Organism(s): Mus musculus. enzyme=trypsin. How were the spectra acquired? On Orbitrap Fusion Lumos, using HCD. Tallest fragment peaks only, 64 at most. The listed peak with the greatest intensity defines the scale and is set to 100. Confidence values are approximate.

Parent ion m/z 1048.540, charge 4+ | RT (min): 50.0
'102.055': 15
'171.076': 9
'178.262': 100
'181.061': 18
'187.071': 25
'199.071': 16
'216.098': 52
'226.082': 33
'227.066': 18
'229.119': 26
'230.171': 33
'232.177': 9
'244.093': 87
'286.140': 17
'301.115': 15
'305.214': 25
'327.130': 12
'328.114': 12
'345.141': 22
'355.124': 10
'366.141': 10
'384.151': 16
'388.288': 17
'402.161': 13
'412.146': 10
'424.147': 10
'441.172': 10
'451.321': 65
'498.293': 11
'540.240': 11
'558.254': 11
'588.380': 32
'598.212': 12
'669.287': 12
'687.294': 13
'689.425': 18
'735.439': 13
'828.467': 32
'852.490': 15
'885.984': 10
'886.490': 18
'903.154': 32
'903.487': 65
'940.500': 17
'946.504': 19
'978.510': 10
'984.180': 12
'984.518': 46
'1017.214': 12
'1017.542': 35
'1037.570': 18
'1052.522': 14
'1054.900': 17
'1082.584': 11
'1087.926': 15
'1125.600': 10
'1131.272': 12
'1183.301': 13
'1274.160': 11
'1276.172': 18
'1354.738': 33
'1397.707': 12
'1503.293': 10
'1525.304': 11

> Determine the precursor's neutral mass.
In daltons, 4190.131, from (m/z − 1.00728) × 4.

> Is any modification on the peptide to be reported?
Yes. Modification(s): a TMTpro tag on K19, a TMTpro tag on K24 and a TMTpro tag on K30.

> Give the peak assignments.
451.321 -> y1+ +K(+304.21), 588.380 -> y2+ +H, 689.425 -> y3+ +T, 852.490 -> y4+ +Y, 1037.570 -> y6+ +GQ, 735.439 -> y7++ +K(+304.21), 828.467 -> y9++ +GE, 885.984 -> y10++ +D, 903.154 -> y15+++, 984.180 -> y17+++ +NE, 1525.304 -> y18++ +V, 1017.214 -> y18+++, 1054.900 -> y19+++ +L, 1087.926 -> y20+++ +V, 244.093 -> b2+ +NE, 345.141 -> b3+ +T, 402.161 -> b4+ +G, 226.082 -> b2-H2O+, 227.066 -> b2-NH3+, 327.130 -> b3-H2O+, 328.114 -> b3-NH3+, 384.151 -> b4-H2O+, 441.172 -> b5-H2O+, 216.098 -> a2+, 1397.707 -> p+++, 187.071 -> internal GE, 229.119 -> internal VE, 286.140 -> internal EGV, 301.115 -> internal GGGE, 1052.522 -> internal PYEK(+304.21)DD, 102.055 -> Imm-E, 305.214 -> cleaved tag, 886.490 -> y10++ M+1, 903.487 -> y15+++ M+1, 1017.542 -> y18+++ M+1

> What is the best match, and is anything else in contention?
- NETGGGEGVEVLVNEPYEK(+304.21)DDGEK(+304.21)GQYTHK(+304.21)	99%